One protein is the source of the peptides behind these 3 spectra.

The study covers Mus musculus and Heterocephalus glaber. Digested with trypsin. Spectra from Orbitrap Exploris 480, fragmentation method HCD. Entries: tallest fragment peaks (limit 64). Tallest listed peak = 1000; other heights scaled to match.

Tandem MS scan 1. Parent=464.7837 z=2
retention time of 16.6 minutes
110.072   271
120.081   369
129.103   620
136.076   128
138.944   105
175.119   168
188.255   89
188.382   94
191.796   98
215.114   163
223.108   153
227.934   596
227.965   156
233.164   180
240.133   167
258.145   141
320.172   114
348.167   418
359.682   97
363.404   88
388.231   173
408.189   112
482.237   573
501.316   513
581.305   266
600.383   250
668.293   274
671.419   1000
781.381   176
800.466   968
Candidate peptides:
- KEAVLAAAR, 99%
Interpreted peaks: 671.42 y7, 800.47 y8, 501.32 y5, 600.38 y6, 388.23 y4, 175.12 y1, 240.13 b2-H2O, 258.15 b2

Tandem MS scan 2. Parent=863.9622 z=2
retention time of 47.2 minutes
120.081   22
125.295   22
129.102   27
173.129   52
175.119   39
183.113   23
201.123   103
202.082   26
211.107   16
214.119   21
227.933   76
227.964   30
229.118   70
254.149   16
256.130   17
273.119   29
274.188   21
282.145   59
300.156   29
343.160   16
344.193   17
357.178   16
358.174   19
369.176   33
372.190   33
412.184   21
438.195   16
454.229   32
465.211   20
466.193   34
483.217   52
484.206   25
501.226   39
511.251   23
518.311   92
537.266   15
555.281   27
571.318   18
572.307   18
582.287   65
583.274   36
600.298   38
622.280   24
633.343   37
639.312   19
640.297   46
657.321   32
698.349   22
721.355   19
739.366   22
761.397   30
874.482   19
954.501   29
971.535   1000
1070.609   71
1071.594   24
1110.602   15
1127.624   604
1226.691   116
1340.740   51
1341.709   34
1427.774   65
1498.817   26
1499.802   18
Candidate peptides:
- EVASNVGVPLQDLMVR, 99%
Interpreted peaks: 971.54 y8, 1127.62 y10, 1226.69 y11, 201.12 a2, 518.31 y4, 1070.61 y9, 229.12 b2, 582.29 b6-H2O, 1427.77 y13, 282.15 b3-H2O, 483.22 b5-H2O, 1340.74 y12, 640.30 b7-NH3, 501.23 b5, 175.12 y1, 600.30 b6, 633.34 y5, 583.27 b6-NH3, 372.19 int(VASN), 369.18 b4-H2O, 454.23 int(PLQD), 657.32 b7, 761.40 y6, 954.50 y8-NH3, 300.16 b3, 273.12 int(ASN), 1498.82 y14, 202.08 int(SN), 484.21 b5-NH3, 739.37 b8-NH3, 698.35 int(PLQDLM), 274.19 y2, 214.12 int(NV), 874.48 y7, 358.17 int(SNVG), 639.31 b7-H2O, 572.31 a6, 211.11 b2-H2O, 254.15 int(GVP), 357.18 int(LQD), 1110.60 y10-NH3

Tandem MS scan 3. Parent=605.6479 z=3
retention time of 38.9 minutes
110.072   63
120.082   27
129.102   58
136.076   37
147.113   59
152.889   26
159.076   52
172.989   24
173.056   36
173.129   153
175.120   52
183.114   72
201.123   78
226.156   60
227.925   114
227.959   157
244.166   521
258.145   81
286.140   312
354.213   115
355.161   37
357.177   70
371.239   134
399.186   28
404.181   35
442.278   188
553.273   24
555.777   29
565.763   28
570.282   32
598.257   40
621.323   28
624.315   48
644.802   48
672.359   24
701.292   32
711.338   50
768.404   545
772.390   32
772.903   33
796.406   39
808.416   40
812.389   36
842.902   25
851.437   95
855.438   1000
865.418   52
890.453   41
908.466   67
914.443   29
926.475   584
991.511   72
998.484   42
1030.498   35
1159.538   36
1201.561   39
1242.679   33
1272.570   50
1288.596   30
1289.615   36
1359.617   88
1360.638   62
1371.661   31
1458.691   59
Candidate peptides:
- ISASSQHLTAFEEAVPK, 99%
Interpreted peaks: 244.17 y2, 173.13 a2, 851.44 y16++, 201.12 b2, 183.11 b2-H2O, 991.51 y9, 110.07 immonium H, 226.16 y2-H2O, 147.11 y1, 129.10 y1-H2O, 711.34 b7, 890.45 y8, 772.39 y14++, 621.32 y11++, 120.08 immonium F, 842.90 y16-NH3++, 672.36 y6

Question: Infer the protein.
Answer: Aspartyl aminopeptidase (Dnpep, A0AAX6QLM2, Heterocephalus glaber).

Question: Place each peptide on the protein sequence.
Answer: KEAVLAAAR (43-51), ISASSQHLTAFEEAVPK (361-377), EVASNVGVPLQDLMVR (431-446).

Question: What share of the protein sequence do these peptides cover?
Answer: They cover 42 of 513 residues (8%).